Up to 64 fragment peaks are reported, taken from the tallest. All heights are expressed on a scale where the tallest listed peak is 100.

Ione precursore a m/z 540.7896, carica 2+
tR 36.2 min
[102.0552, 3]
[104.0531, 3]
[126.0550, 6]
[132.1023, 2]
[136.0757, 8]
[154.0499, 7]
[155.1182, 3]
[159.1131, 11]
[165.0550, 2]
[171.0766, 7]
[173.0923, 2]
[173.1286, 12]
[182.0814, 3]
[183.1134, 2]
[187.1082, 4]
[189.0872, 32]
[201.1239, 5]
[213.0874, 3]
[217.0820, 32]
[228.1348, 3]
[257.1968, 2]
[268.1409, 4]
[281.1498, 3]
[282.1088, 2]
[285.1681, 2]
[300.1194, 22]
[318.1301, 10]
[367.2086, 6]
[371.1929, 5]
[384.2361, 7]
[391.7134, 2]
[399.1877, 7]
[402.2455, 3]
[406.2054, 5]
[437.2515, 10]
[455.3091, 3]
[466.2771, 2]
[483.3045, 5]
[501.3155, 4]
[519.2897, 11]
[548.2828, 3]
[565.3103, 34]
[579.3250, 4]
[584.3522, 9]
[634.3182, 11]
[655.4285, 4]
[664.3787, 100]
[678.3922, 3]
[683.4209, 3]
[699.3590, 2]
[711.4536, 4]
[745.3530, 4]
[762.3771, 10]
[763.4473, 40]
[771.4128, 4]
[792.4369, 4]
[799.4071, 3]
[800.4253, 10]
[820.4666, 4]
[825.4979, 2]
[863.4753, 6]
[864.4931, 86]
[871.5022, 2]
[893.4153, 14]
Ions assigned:
| m/z | ion |
|---|---|
| 182.0814 | y1 |
| 281.1498 | y2 |
| 437.2515 | y3 |
| 565.3103 | y4 |
| 664.3787 | y5 |
| 763.4473 | y6 |
| 864.4931 | y7 |
| 217.0820 | b2 |
| 318.1301 | b3 |
| 800.4253 | b7 |
| 548.2828 | y4-NH3 |
| 300.1194 | b3-H2O |
| 399.1877 | b4-H2O |
| 391.7134 | b7-H2O++ |
| 189.0872 | a2 |
| 173.1286 | int TV-CO |
| 183.1134 | int TV-H2O |
| 201.1239 | int TV |
| 228.1348 | int VQ |
| 285.1681 | int QR |
| 384.2361 | int VQR |
| 483.3045 | int VVQR |
| 102.0552 | immonium E |
| 136.0757 | immonium Y |
Candidate: SETVVQRVY
Estimated confidence: confident, 99%
Chemical formula: C47H77N13O16
Precursor mass error: +3.3 ppm
Intensity explained: 70%
Cleavages seen: 7 of 8
Organism: Homo sapiens

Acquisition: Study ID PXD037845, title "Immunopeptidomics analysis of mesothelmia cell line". The sample was obtained from Homo sapiens. HLA class I immunopeptidome of a patient-derived epithelioid mesothelioma cell line, explored to find candidate tumor antigens (cancer testis antigens, endogenous retrovirus-derived and modified peptides) for vaccines. HLA-I peptides were immunoprecipitated from one cell line and fractionated into 10 pooled RP-HPLC fractions, each analysed by LC-MS/MS. Cryomilled cells lysed in IGEPAL buffer; HLA-I complexes captured with W6/32 antibody, eluted with 10% acetic acid, RP-HPLC fractionated into 48 fractions concatenated to 10; nanoLC C18 Orbitrap Fusion DDA, HCD, no enzyme. No protease was used to prepare these peptides. The mass spectrometer was Orbitrap Fusion.